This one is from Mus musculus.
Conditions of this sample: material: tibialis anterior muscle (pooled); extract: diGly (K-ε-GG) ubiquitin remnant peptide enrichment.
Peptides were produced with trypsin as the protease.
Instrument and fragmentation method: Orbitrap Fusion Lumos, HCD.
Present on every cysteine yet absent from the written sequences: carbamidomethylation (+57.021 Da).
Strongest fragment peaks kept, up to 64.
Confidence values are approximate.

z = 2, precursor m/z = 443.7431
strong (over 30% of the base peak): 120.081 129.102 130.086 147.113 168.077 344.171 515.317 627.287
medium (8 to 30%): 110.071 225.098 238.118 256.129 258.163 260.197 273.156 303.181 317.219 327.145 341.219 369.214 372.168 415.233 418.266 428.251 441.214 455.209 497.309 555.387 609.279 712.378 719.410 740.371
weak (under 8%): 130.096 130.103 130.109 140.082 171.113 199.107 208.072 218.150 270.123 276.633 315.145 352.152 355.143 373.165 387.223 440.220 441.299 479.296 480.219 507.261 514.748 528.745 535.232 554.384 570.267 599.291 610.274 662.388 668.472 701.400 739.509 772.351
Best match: not identified